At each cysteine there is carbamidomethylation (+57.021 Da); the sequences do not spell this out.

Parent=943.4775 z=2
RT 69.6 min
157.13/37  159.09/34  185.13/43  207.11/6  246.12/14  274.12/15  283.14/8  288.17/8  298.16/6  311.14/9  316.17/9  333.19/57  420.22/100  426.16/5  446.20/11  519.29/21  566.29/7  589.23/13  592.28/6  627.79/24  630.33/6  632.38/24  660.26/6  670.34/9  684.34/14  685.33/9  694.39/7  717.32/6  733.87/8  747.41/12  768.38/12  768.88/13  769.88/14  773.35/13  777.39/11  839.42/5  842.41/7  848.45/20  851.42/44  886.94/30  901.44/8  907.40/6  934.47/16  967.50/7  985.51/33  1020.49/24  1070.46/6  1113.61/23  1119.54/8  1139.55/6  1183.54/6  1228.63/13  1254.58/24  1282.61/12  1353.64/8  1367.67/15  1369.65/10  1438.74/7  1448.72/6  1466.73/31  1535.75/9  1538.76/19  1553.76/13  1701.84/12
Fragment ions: {"y2": 333.19, "y3": 420.22, "y4": 519.29, "y5": 632.38, "y6": 747.41, "y7": 848.45, "y8": 985.51, "y9": 1113.61, "y10": 1228.63, "y14": 1538.76, "y14++": 769.88, "y15": 1701.84, "y15++": 851.42, "y16++": 886.94, "b2": 185.13, "b8": 773.35, "b9": 901.44, "b11": 1139.55, "b12": 1254.58, "b12++": 627.79, "b13": 1367.67, "b13++": 684.34, "b14": 1466.73, "b14++": 733.87, "b15": 1553.76, "b15++": 777.39, "y2-NH3": 316.17, "y8-H2O": 967.50, "y15-H2O++": 842.41, "b10-H2O": 1020.49, "b14-H2O": 1448.72, "b15-H2O": 1535.75, "b15-H2O++": 768.38, "a2": 157.13, "a14": 1438.74, "parent-H2O++": 934.47, "internal SW-CO": 246.12, "internal SW": 274.12, "internal GD(-18.01)GV": 311.14, "W immonium": 159.09, "b15-H2O++ isotope": 768.88}
Sequence: IAYGD(-18.01)GVDKHTDLVSWK
ID confidence: 0.85
Formula: C86H128N22O26; Precursor mass error: +1.8 ppm; Intensity explained: 83%; Protein: Low molecular mass lipoprotein PBMHP-12 (P09335); Protein positions: 137-153; Taxon: Bombyx mori; Measured neutral mass: 1884.940 Da; Order taken from the database: G4-V7, W16-K17

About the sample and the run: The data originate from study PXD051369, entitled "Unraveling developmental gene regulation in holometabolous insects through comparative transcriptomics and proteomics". Taxonomy: Bombyx mori. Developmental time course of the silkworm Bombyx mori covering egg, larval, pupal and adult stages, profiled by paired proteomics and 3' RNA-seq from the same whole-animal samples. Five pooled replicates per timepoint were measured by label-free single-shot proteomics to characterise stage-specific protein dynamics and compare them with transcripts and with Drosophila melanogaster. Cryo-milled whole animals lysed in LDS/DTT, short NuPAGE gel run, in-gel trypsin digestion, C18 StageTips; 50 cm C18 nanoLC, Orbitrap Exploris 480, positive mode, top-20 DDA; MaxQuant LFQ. Sample details: material: whole animal; time: egg, freshly laid (white); stage: egg. Proteins were proteolysed with trypsin. Tandem mass spectra were obtained on Orbitrap Exploris 480 by means of HCD fragmentation.